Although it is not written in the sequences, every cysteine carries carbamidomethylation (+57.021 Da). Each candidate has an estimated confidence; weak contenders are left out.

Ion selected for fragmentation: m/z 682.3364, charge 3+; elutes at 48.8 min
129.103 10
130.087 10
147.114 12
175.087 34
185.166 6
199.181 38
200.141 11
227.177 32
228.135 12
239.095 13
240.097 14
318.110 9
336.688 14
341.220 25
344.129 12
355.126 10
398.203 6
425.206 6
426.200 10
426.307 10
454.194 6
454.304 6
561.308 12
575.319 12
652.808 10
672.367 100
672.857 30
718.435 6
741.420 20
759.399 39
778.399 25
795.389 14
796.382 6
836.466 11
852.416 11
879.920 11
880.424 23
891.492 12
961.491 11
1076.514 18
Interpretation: LLNITADPM[Oxidation]DWSPSNVQK
Assignment confidence: very likely
Theoretical neutral mass: 2043.9935 Da
Error: -3.0 ppm
Share of listed intensity explained: 54%
Measured neutral mass: 2043.987 Da
Order not shown by the fragments: T5-D7, P8-W11, S14-Q17
Assignments: y1-H2O = 129.103 | y1-NH3 = 130.087 | y1 = 147.114 | a2 = 199.181 | int(LN-CO) = 200.141 | b2 = 227.177 | int(LN) = 228.135 | y6++ = 336.688 | b3 = 341.220 | int(PSNV) = 398.203 | a4 = 426.307 | b4 = 454.304 | y5 = 575.319 | y11++ = 652.808 | y6 = 672.367 | b7 = 741.420 | y7 = 759.399

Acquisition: The biological source of the sample is Homo sapiens. Protease used: trypsin. Fragmentation | HCD.